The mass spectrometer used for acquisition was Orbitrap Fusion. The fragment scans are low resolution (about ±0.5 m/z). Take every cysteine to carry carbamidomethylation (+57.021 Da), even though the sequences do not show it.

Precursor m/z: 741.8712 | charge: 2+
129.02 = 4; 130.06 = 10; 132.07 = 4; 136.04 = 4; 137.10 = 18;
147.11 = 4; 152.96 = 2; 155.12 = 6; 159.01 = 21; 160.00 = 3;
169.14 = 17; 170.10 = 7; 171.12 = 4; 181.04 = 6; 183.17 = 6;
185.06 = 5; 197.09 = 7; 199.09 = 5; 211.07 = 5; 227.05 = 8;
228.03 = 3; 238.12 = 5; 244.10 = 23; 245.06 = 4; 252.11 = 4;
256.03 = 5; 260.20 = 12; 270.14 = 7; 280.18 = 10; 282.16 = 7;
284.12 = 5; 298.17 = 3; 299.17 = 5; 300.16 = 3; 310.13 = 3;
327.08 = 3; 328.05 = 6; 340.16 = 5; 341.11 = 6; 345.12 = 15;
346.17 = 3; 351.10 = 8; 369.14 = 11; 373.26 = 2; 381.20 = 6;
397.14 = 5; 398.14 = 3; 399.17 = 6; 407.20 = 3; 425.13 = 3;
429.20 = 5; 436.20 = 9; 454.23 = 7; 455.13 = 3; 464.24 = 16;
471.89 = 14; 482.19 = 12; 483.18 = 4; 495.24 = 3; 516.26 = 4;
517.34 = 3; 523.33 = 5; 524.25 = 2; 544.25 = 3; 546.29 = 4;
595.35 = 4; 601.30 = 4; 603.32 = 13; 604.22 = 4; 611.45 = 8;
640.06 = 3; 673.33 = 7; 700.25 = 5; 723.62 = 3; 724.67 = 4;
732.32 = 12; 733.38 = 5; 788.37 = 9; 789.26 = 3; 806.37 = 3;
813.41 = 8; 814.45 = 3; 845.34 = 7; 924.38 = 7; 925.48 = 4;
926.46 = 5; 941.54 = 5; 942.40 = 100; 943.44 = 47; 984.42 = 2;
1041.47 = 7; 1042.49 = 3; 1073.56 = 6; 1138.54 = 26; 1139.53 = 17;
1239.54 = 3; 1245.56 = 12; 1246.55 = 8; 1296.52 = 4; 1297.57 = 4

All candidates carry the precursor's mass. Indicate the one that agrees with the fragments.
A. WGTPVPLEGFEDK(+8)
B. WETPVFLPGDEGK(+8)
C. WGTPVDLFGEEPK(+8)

WGTPVPLEGFEDK(+8), listed as A. b and y ions that find a matching peak: 15 for A, 5 for B and 11 for C.

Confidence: 99%
Interpreted peaks: 155.12 (y1), 270.14 (y2), 399.17 (y3), 546.29 (y4), 603.32 (y5), 732.32 (y6), 845.34 (y7), 942.40 (y8), 471.89 (y8^2), 1041.47 (y9), 1138.54 (y10), 1239.54 (y11), 244.10 (b2), 345.12 (b3), 137.10 (y1-H2O), 252.11 (y2-H2O), 381.20 (y3-H2O), 924.38 (y8-H2O), 611.45 (y11-H2O^2), 327.08 (b3-H2O), 523.33 (b5-H2O), 604.22 (y5 13C), 943.44 (y8 13C), 1042.49 (y9 13C), 1139.53 (y10 13C)